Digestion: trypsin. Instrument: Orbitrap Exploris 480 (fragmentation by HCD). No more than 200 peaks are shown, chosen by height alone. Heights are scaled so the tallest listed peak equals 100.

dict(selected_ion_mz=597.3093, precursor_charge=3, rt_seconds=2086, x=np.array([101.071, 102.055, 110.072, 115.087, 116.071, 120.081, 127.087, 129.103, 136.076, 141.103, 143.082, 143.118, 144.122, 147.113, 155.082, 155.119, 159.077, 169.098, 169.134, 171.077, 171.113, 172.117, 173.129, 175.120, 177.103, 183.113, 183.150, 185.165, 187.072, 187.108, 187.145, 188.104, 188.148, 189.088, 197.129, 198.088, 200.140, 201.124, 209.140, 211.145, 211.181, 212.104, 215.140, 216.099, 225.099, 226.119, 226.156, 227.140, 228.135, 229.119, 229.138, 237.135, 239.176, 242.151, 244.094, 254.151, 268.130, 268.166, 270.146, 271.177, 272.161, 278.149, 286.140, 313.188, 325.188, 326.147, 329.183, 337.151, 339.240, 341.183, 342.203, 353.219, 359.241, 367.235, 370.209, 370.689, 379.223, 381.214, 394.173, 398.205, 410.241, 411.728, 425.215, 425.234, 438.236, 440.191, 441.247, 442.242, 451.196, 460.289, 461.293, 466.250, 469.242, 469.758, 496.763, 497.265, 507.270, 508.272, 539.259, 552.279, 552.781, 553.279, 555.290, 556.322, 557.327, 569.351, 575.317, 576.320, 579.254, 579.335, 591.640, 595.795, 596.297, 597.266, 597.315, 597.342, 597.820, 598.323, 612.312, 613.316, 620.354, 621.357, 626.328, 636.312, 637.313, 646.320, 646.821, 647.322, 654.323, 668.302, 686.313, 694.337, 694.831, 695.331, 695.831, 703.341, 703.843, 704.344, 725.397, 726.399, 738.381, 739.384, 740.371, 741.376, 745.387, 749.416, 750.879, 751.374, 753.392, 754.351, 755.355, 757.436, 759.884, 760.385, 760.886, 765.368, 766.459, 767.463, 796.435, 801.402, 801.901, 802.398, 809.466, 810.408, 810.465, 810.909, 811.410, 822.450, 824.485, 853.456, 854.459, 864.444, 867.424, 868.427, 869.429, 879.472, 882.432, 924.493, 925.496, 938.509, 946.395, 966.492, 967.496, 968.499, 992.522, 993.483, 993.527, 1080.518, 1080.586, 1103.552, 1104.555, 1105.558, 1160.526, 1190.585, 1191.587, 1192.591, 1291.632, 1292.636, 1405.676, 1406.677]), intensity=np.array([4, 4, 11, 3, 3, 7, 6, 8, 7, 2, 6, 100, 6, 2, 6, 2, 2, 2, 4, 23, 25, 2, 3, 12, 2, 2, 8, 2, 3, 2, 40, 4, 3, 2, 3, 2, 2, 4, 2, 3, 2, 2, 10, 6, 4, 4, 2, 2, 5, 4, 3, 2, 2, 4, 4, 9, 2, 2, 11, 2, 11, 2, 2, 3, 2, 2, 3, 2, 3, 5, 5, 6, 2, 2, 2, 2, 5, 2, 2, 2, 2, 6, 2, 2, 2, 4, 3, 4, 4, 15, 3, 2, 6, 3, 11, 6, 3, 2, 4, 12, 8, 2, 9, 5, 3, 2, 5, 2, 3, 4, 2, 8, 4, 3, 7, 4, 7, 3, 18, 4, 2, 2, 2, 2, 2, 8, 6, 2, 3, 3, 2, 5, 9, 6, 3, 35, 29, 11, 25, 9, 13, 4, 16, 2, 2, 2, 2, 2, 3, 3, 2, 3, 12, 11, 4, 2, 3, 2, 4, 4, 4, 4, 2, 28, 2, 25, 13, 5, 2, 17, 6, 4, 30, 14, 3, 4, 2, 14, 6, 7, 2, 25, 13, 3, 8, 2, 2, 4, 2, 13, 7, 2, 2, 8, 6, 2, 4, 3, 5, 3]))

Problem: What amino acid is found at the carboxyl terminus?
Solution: Arginine, symbol R.

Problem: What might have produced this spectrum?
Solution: GITINTSHVEYDTAIR (confidence 0.99)

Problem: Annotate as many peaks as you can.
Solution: a2 (143.118); int IT-CO (187.145); y12 2+ (703.341); y7 (867.424); y12 2+ isotope (703.843); y14 2+ (810.408); y8 (966.492); y14 2+ isotope (810.909); b2 (171.113); int TS-H2O (171.077); y4 (460.289); y7 isotope (868.427); y14 2+ 2nd isotope (811.410); y6 (738.381); y8 isotope (967.496); y9 (1103.552); y1 (175.120); y13 2+ (759.884); y9 2+ (552.279); immonium H (110.072); y13 2+ isotope (760.385); y12 2+ 2nd isotope (704.344); b3 (272.161); int IT (215.140); b3-H2O (254.151); y12-NH3 2+ (694.831); y9 2+ isotope (552.781); y11 2+ (646.320); y10 (1190.585); immonium Y (136.076); y9 isotope (1104.555); y12-NH3 2+ isotope (695.331); int NT (216.099); y10 isotope (1191.587); a2 isotope (144.122); y11 2+ isotope (646.821); y12-H2O 2+ (694.337); y5 (575.317); int IN (228.135); y12 (1405.676); y6 isotope (739.384); y14-NH3 2+ (801.901); int SH (225.099); immonium E (102.055); int NT-CO (188.104); int NTSH (440.191); y13 2+ 2nd isotope (760.886); int VE-CO (201.124); int VE (229.119); y14-NH3 2+ isotope (802.398); y11 (1291.632); y14-H2O 2+ (801.402); int TIN (329.183); y12 isotope (1406.677); y4 isotope (461.293); y7 2nd isotope (869.429); int IT-CO isotope (188.148); y8 2nd isotope (968.499); int IT-H2O (197.129); y11 isotope (1292.636); y12-NH3 2+ 2nd isotope (695.831); b2 isotope (172.117); y9 2nd isotope (1105.558); y10 2nd isotope (1192.591); y9 2+ 2nd isotope (553.279); b4-H2O (367.235); int TSH (326.147); y3 (359.241); y13-NH3 2+ (751.374); int HV (237.135); int IN-CO (200.140); int NT-H2O (198.088); int HV-CO (209.140); y11 2+ 2nd isotope (647.322); int TS (189.088); int TSHV (425.215); precursor-NH3 3+ (591.640); y5 isotope (576.320); y2-NH3 (271.177); y13-H2O 2+ (750.879)

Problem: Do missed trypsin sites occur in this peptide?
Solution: Missed cleavages: none.

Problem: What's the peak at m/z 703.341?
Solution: m/z 703.341 corresponds to y12 2+, i.e. the last 12 residues (NTSHVEYDTAIR), charge 2+.

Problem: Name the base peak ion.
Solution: At m/z 143.118 the ion is a2, which denotes the first 2 residues (GI), charge 1+, minus CO.